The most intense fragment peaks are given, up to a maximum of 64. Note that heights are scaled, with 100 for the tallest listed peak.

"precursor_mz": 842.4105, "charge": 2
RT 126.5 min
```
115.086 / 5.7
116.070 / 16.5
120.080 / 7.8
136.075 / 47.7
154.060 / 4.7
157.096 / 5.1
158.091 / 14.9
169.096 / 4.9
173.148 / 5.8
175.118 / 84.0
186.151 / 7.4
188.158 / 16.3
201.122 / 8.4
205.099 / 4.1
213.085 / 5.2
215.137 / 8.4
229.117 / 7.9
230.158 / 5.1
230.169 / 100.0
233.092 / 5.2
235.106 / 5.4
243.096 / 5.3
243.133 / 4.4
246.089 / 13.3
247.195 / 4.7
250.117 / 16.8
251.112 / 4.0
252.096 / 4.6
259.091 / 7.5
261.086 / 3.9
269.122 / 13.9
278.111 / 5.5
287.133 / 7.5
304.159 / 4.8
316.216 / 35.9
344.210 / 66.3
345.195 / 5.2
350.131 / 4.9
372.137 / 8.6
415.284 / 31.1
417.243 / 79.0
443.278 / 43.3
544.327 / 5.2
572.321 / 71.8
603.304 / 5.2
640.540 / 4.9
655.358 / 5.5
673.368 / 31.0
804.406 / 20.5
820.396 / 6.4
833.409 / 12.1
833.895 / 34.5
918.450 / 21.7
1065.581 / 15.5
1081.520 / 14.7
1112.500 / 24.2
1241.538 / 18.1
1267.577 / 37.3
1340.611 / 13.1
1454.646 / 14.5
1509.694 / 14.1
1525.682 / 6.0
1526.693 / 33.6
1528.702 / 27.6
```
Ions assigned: 230.169: intact tag, 175.118: y1, 417.243: y3, 572.321: b3, 344.210: b1, 136.075: immonium Y, 443.278: b2, 1267.577: b9, 316.216: a1, 833.895: precursor-17^2, 415.284: a2, 673.368: b4, 1112.500: y9, 918.450: b6, 804.406: b5, 1241.538: y10, 250.117: int(NY-28), 158.091: y1-17, 1081.520: b7, 1509.694: b11, 246.089: int(MN), 1340.611: y11, 833.409: precursor-18^2, 215.137: int(IE-28), 201.122: int(VE-28), 229.117: int(VE), 287.133: y2-17, 278.111: int(NY), 655.358: b4-18, 235.106: int(YA), 233.092: int(TM), 603.304: y5, 544.327: a3, 350.131: int(YAD), 304.159: y2, 243.133: int(IE), 205.099: int(TM-28)
Putative peptide: (tmt)-NVETMNYADIER
Chance of being right: 0.99
Other possibilities: none found
Chemical formula: C68[13C]4H115N18[15N]O25S | Calculated mass: 1682.8137 Da | Mass error: -4.3 ppm | Share of listed intensity explained: 79% | Order not shown by the fragments: A8-D9

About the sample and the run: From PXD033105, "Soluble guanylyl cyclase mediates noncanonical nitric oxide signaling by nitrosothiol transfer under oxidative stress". Species listed for the study: Mus musculus and Rattus norvegicus. Proteins were subjected to digestion with trypsin. Instrument: Q Exactive HF.